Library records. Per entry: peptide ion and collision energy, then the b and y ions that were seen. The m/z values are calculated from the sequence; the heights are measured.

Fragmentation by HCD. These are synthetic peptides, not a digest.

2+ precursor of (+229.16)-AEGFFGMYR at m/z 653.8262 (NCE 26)
175.119: 100.0 "y1",
301.207: 29.0 "b1",
338.182: 5.0 "y2",
430.250: 40.0 "b2",
469.223: 4.0 "y3",
487.271: 5.0 "b3",
526.244: 5.0 "y4",
634.340: 22.0 "b4",
673.313: 10.0 "y5",
781.408: 21.0 "b5",
820.381: 8.0 "y6",
838.430: 48.0 "b6",
877.403: 48.0 "y7",
969.470: 85.0 "b7",
1006.445: 35.0 "y8",
1132.533: 45.0 "b8"

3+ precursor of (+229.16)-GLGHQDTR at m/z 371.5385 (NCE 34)
175.119: 24.0 "y1",
276.167: 99.0 "y2",
287.192: 12.0 "b1",
297.682: 7.0 "b4²⁺",
328.659: 6.0 "y5²⁺",
357.170: 3.0 "y6²⁺",
361.711: 8.0 "b5²⁺",
391.194: 13.0 "y3",
400.276: 21.0 "b2",
419.224: 12.0 "b6²⁺",
457.297: 100.0 "b3",
519.252: 30.0 "y4",
594.356: 12.0 "b4"

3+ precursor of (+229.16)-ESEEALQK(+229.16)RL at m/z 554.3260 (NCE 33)
132.102: 2.0 "y1",
288.203: 3.0 "y2",
323.234: 4.0 "y3²⁺",
359.213: 17.0 "b1",
387.263: 5.0 "y4²⁺",
443.805: 4.0 "y5²⁺",
446.245: 8.0 "b2",
479.324: 100.0 "y6²⁺",
543.845: 58.0 "y7²⁺",
575.287: 36.0 "b3",
608.367: 10.0 "y8²⁺",
651.883: 36.0 "y9²⁺",
687.387: 17.0 "b8²⁺",
704.330: 61.0 "b4",
775.367: 36.0 "b5",
888.451: 9.0 "b6"

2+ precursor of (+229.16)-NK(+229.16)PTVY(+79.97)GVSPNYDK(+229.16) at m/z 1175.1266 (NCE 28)
344.213: 9.0 "b1",
376.276: 100.0 "y1",
491.303: 10.0 "y2",
654.366: 5.0 "y3",
701.471: 72.0 "b2",
768.409: 3.0 "y4",
865.462: 40.0 "y5",
899.571: 4.0 "b4",
952.494: 24.0 "y6",
987.492: 9.0 "b13²⁺",
998.640: 10.0 "b5",
1003.524: 8.0 "y13²⁺",
1108.584: 5.0 "y8",
1241.670: 4.0 "b6",
1351.613: 3.0 "y9",
1397.759: 5.0 "b8",
1484.792: 4.0 "b9",
1648.782: 7.0 "y12"

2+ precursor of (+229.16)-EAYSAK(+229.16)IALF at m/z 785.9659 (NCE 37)
166.086: 2.0 "y1",
279.170: 2.0 "y2",
359.213: 54.0 "b1",
430.250: 41.0 "b2",
554.824: 100.0 "b6²⁺",
593.313: 28.0 "b3",
611.366: 73.0 "b7²⁺",
646.884: 100.0 "b8²⁺",
680.345: 26.0 "b4",
703.426: 32.0 "b9²⁺",
751.382: 20.0 "b5",
820.549: 10.0 "y5",
891.586: 6.0 "y6",
978.619: 9.0 "y7",
1108.640: 3.0 "b6",
1141.682: 6.0 "y8",
1212.719: 9.0 "y9",
1221.724: 3.0 "b7"

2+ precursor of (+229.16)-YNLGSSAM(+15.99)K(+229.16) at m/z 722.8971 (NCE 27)
376.276: 41.4 "y1",
393.234: 68.7 "b1",
507.276: 44.4 "b2",
523.311: 14.1 "y2",
594.348: 15.1 "y3",
620.361: 66.7 "b3",
677.382: 100.0 "b4",
681.380: 23.2 "y4",
764.414: 23.2 "b5",
768.412: 14.1 "y5",
825.434: 56.5 "y6",
851.446: 9.1 "b6",
922.483: 9.1 "b7",
938.518: 15.1 "y7",
1052.561: 29.3 "y8"

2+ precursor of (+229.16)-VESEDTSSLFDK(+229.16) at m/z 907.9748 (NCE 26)
329.239: 26.0 "b1",
376.276: 100.0 "y1",
458.281: 26.0 "b2",
491.303: 15.0 "y2",
545.313: 7.0 "b3",
638.371: 14.0 "y3",
674.356: 11.0 "b4",
751.455: 9.0 "y4",
789.383: 44.0 "b5",
838.487: 8.0 "y5",
890.430: 9.0 "b6",
925.519: 7.0 "y6",
977.462: 6.0 "b7",
1026.567: 28.0 "y7",
1064.495: 5.0 "b8",
1141.594: 7.0 "y8",
1177.579: 6.0 "b9",
1270.636: 3.0 "y9",
1324.647: 5.0 "b10",
1357.668: 9.0 "y10",
1439.674: 29.0 "b11",
1486.711: 9.0 "y11"

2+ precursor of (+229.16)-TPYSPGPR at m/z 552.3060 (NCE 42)
175.119: 41.0 "y1",
272.172: 10.0 "y2",
331.218: 99.0 "b1",
426.246: 41.0 "y4",
513.278: 19.0 "y5",
591.334: 33.0 "b3",
676.341: 10.0 "y6",
678.366: 52.0 "b4",
773.394: 100.0 "y7",
832.440: 15.0 "b6"

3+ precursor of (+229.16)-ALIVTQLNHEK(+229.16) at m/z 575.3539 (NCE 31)
301.207: 9.0 "b1",
321.692: 61.0 "y3²⁺",
376.276: 100.0 "y1",
378.714: 23.0 "y4²⁺",
414.291: 14.0 "b2",
435.256: 14.0 "y5²⁺",
505.318: 72.0 "y2",
527.375: 50.0 "b3",
549.809: 13.0 "y7²⁺",
599.343: 7.0 "y8²⁺",
610.372: 23.0 "b9²⁺",
626.444: 49.0 "b4",
642.377: 55.0 "y3",
674.893: 19.0 "b10²⁺",
727.492: 20.0 "b5",
855.550: 31.0 "b6",
869.504: 12.0 "y5",
968.634: 12.0 "b7",
1082.677: 17.0 "b8"

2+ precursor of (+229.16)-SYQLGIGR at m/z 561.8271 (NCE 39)
175.119: 73.0 "y1",
232.140: 12.0 "y2",
317.202: 28.0 "b1",
345.224: 6.0 "y3",
402.246: 21.0 "y4",
480.266: 26.0 "b2",
515.330: 18.0 "y5",
608.324: 80.0 "b3",
643.389: 13.0 "y6",
721.408: 31.0 "b4",
778.430: 100.0 "b5",
806.452: 23.0 "y7",
891.514: 19.0 "b6",
948.535: 18.0 "b7"